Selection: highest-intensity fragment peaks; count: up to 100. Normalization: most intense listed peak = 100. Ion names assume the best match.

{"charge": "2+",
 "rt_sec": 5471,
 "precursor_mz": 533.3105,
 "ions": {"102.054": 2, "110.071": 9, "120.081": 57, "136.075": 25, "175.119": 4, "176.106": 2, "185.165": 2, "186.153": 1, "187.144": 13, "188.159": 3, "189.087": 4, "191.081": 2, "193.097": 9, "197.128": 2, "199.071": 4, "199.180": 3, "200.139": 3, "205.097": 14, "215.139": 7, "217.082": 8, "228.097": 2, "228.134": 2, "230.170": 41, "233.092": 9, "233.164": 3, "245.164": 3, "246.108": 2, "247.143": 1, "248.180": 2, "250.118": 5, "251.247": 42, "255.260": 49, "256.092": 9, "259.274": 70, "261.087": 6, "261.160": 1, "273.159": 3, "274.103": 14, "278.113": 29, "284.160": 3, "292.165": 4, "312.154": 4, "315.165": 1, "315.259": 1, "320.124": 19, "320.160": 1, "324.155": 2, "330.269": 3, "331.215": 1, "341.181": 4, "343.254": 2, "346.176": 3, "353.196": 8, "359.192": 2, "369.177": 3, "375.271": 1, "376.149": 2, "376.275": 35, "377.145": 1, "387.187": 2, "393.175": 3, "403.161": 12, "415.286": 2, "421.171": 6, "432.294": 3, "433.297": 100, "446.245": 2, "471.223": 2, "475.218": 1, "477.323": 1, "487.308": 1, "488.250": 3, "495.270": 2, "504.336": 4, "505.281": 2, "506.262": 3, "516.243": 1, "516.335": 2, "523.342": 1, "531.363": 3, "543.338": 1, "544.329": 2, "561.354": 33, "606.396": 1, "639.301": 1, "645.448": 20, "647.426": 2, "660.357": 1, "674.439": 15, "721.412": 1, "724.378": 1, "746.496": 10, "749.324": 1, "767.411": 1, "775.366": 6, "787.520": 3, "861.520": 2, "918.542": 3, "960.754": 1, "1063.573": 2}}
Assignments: {"y(1) +K(tmt)": 376.275, "y(2) +G": 433.297, "y(4) +LV": 645.448, "y(5) +T": 746.496, "y(6) +D": 861.520, "y(7) +G": 918.542, "b(2) +FG": 205.097, "b(3) +D": 320.124, "b(4) +T": 421.171, "y(2)-H2O": 415.286, "b(4)-H2O": 403.161, "b(5)-H2O": 516.243, "a(4)": 393.175, "internal GDT-H2O": 256.092, "internal GDT": 274.103, "internal GDTL": 387.187, "immonium F": 120.081, "tag ion": 230.170}
Best candidate: FGDTLVGK(tmt) - confident
Modifications: a TMT 6/10/11-plex tag on K8 | Error: -0.4 ppm | Matched intensity: 42% | Bond coverage: 6 of 7 | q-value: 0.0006 | Source protein: Filamin (MGAL_10B000650, A0A8B6DL76) | Neutral mass: 1064.606 Da

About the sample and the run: Sample from Mytilus galloprovincialis. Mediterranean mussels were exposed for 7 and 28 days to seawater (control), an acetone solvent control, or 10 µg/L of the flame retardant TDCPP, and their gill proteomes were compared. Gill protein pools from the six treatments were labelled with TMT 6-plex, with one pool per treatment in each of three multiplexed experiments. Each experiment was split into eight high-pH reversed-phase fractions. Sample conditions: run type: fraction series; material: gills; mixed conditions: control, solvent control (acetone) and TDCPP 10 µg/L at 7 and 28 days; extract: high pH reversed-phase peptide fraction; fraction: fraction 4. Digestion was done with trypsin. Data were collected on LTQ Orbitrap Elite.